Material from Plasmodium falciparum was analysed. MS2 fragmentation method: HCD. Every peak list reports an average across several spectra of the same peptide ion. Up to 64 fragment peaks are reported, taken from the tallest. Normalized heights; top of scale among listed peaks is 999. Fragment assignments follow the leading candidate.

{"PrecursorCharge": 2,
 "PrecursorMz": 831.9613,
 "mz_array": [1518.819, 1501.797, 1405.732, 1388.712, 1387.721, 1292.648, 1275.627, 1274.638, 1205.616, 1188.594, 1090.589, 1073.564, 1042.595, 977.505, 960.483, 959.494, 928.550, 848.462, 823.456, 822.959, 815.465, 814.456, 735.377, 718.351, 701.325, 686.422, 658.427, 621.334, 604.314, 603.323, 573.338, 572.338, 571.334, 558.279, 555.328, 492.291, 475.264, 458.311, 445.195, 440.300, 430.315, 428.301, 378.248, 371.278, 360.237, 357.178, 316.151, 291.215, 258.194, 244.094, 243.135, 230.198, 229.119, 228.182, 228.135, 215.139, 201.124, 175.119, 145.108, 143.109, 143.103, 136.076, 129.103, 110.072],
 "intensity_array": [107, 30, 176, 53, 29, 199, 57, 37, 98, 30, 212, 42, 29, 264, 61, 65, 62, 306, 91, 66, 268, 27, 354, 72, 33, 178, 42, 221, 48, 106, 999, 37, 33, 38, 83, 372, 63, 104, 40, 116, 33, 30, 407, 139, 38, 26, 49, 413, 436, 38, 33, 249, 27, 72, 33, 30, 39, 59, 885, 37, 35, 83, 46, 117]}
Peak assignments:
291.215  y1+
378.248  y2+
492.291  y3+
621.334  y4+
735.377  y5+
848.462  y6+
977.505  y7+
1090.589  y8+
1205.616  y9+
1292.648  y10+
1405.732  y11+
258.194  b1+
371.278  b2+
458.311  b3+
573.338  b4+
686.422  b5+
815.465  b6+
928.550  b7+
1042.595  b8+
360.237  y2-H2O+
475.264  y3-NH3+
603.323  y4-H2O+
718.351  y5-NH3+
959.494  y7-H2O+
960.483  y7-NH3+
1073.564  y8-NH3+
1188.594  y9-NH3+
1274.638  y10-H2O+
1275.627  y10-NH3+
1387.721  y11-H2O+
1388.712  y11-NH3+
440.300  b3-H2O+
555.328  b4-H2O+
230.198  a1+
430.315  a3+
658.427  a5+
822.959  parent-H2O++
823.456  parent-NH3++
201.124  internal LS
215.139  internal IE-CO
228.135  internal LN
229.119  internal DI
243.135  internal IE
244.094  internal NE
316.151  internal LSD
357.178  internal ELN
445.195  internal SDIE
145.108  cleaved tag
Peptide call: (+144.10)-ILSDIELNENSK(+144.10) 99%
Mods: an iTRAQ 4-plex tag on the N-terminus and an iTRAQ 4-plex tag on K12
Molecular formula: C66[13C]6H123N17[15N]2O25
Share of listed intensity explained: 90%
Order not shown by the fragments: none